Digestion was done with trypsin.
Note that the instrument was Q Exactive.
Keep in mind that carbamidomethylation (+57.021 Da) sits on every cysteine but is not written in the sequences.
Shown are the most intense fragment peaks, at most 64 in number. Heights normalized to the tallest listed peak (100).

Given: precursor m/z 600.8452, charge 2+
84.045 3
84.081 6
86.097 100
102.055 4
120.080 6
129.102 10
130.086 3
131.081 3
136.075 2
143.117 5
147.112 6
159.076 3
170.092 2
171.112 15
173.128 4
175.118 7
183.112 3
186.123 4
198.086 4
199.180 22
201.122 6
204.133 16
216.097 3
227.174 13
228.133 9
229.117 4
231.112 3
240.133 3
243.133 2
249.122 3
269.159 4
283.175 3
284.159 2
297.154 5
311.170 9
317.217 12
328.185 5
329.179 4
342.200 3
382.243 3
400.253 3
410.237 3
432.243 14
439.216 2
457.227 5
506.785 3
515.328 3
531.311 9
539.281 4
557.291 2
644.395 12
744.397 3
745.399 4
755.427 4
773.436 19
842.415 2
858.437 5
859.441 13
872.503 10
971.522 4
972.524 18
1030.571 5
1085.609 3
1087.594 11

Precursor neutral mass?
By the relation M = (m/z − 1.00728) × 2, M is 1199.676 Da.

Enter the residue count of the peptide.
A total of 12 residues.

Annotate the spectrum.
y1 +K 147.112, y2 +G 204.133, y3 +I 317.217, y4 +D 432.243, y5 +V 531.311, y6 +L 644.395, y7 +E 773.436, y8 +V 872.503, y10 +GT 1030.571, y11 +G 1087.594, b2 +LG 171.112, b3 +G 228.133, b4 +T 329.179, b6 +VE 557.291, y1-18 129.102, y1-17 130.086, y2-18 186.123, y7-18 755.427, y10-18^2 506.785, b4-18 311.170, b5-18 410.237, b6-18 539.281, a2 143.117, GT-28 internal 131.081, GT internal 159.076, TV-28 internal 173.128, TV-18 internal 183.112, GGT-18 internal 198.086, TV internal 201.122, GGT internal 216.097, VE internal 229.117, EL internal 243.133, LVD internal 328.185, VEL internal 342.200, ELVD internal 457.227, immonium E-18 84.045, immonium K-17 84.081, immonium L/I 86.097, immonium E 102.055

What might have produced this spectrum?
1) LGGTVELVDIGK (confidence 99%)